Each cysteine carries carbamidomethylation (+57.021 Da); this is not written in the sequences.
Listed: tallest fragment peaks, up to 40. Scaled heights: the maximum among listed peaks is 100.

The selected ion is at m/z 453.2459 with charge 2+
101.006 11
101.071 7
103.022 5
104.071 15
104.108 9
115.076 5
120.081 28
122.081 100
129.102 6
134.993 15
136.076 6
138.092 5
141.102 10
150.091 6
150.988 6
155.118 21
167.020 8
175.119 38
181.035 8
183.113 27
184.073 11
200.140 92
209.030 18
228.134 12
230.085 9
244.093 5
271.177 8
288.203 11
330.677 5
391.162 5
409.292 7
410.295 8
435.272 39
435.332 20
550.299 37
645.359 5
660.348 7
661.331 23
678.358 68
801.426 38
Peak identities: y1 at 175.119; y2 at 288.203; y3 at 435.272; y4 at 550.299; y5 at 678.358; b2 at 228.134; y2-NH3 at 271.177; y5-H2O at 660.348; y5-NH3 at 661.331; y5-H2O²⁺ at 330.677; a2 at 200.140; internal-QD at 244.093; internal-QDF at 391.162; imm. Q at 101.071; imm. F at 120.081
Proposed peptide: NLQDFIR (99%)
Modified residues: none
Theoretical neutral mass: 904.4767 Da
Error: +0.6 ppm
Intensity explained: 51%
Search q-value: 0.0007
Precursor neutral mass: 904.477 Da

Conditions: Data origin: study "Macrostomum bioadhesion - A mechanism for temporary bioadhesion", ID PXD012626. This one is from Macrostomum lignano. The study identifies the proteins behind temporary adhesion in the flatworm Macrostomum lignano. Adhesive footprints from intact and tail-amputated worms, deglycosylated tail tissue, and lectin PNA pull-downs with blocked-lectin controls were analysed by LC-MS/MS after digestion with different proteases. Recorded for this sample: strain: DV1. Digestion of the proteins employed trypsin. Recorded with HCD fragmentation (instrument: Q Exactive).